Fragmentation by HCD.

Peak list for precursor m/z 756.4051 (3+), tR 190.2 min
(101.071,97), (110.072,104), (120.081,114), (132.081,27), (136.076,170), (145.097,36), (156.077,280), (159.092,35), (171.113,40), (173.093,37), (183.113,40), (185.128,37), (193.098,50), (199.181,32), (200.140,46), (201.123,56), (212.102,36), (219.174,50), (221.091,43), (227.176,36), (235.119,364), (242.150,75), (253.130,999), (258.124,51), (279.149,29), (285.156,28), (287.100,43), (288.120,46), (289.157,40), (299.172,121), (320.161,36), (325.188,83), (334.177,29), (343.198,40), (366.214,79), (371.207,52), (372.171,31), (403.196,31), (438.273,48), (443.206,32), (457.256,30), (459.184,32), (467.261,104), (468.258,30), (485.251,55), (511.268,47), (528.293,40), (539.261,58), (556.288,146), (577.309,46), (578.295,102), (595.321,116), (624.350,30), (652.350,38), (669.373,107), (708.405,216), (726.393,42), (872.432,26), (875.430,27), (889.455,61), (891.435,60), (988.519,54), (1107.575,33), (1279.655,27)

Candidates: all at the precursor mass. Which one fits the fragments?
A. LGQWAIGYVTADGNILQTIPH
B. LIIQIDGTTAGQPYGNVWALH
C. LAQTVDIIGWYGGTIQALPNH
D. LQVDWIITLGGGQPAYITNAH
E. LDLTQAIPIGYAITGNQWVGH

Answer: A
b and y ion matches: 16 for A, 2 for B, 2 for C, 2 for D and 1 for E.

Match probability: 0.99
Assigned peaks: 101.071 Imm-Q; 110.072 Imm-H; 136.076 Imm-Y; 145.097 internal-TA-CO; 156.077 y1; 159.092 Imm-W; 171.113 b2; 173.093 internal-TA; 183.113 internal-VT-H2O; 185.128 internal-AI; 193.098 internal-GY-CO; 199.181 internal-IL-CO; 201.123 internal-VT; 221.091 internal-GY; 227.176 internal-IL; 235.119 y2-H2O; 242.150 internal-LQ; 253.130 y2; 258.124 internal-WA; 285.156 internal-GNI; 287.100 internal-DGN; 288.120 internal-TAD; 289.157 y5-H2O^2+; 299.172 b3; 320.161 internal-GYV; 325.188 internal-LQT-H2O; 334.177 internal-IGY; 343.198 internal-LQT; 366.214 y3; 371.207 internal-WAI; 443.206 internal-GQWA; 457.256 a4; 467.261 y4; 485.251 b4; 528.293 a5; 539.261 b5-NH3; 556.288 b5; 577.309 y5-H2O; 578.295 y5-NH3; 595.321 y5; 652.350 b6-NH3; 669.373 b6; 708.405 y6; 726.393 b7; 872.432 b8-NH3; 889.455 b8; 988.519 b9; 1107.575 y10; 1279.655 y12